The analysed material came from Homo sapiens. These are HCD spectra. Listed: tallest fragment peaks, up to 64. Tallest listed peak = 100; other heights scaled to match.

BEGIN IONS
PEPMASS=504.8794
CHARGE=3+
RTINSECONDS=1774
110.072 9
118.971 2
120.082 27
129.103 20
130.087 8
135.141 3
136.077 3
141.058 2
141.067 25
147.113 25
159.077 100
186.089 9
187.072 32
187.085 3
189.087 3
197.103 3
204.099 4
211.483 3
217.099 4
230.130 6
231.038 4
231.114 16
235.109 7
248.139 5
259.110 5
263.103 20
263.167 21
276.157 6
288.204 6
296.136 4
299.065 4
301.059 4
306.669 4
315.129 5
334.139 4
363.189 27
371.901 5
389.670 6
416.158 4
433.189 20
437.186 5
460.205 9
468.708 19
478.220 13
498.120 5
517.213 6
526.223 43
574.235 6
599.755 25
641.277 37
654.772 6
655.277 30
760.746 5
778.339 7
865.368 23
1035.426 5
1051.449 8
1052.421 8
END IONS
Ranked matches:
1. DAQFDASHYDSEK (high)
Molecular formula: C64H89N17O26
Matched intensity: 77%
Backbone bonds with an ion: 11 of 12
Source protein: Histone-binding protein RBBP4 (RBBP4, Q09028)
Residues: 90-102
Precursor neutral mass: 1511.616 Da
Stretches of unproven order: D1-A2
Peak assignments: 110.072 imm. H, 120.082 imm. F, 129.103 y1-H2O, 130.087 y1-NH3, 136.077 imm. Y, 147.113 y1, 159.077 a2, 187.072 b2, 235.109 FD-CO internal, 263.103 FD internal, 276.157 y2, 296.136 ASH internal, 315.129 b3, 334.139 FDA internal, 363.189 y3, 389.670 y6²⁺, 416.158 HYD internal, 433.189 y7²⁺, 460.205 y4-H2O, 468.708 y8²⁺, 478.220 y4, 517.213 y9-H2O²⁺, 526.223 y9²⁺, 599.755 y10²⁺, 641.277 y5, 654.772 y11-H2O²⁺, 655.277 y11-NH3²⁺, 778.339 y6, 865.368 y7, 1035.426 b9, 1051.449 y9